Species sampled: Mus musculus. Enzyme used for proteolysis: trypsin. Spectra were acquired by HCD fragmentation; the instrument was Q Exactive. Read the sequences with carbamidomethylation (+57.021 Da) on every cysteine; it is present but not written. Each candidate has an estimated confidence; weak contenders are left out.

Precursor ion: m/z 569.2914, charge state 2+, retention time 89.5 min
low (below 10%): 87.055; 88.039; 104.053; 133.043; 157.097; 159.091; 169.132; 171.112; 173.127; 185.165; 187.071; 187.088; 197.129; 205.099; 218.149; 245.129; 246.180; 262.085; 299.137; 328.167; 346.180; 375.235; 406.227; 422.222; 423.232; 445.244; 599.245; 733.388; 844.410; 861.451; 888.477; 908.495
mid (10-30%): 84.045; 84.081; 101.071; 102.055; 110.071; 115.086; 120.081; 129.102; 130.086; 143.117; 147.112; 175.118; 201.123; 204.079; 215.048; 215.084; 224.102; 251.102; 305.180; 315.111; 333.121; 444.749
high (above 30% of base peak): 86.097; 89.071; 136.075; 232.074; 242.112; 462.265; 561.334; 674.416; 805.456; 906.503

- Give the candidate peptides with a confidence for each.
  ACTMLVSSLR, 99%

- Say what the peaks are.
  906.503	y8
674.416	y6
561.334	y5
86.097	L/I immonium
805.456	y7
462.265	y4
232.074	b2
175.118	y1
333.121	b3
204.079	a2
315.111	b3-H2O
201.123	int. SL
444.749	y8-H2O++
375.235	y3
328.167	int. TML-H2O
445.244	y4-NH3
173.127	int. SL-CO
262.085	int. CT
346.180	int. TML
104.053	M immonium
133.043	C(cam) immonium
245.129	int. ML

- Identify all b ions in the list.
  b2 and b3.

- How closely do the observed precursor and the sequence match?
  The expected m/z is 569.2914, making the error 0.0 ppm.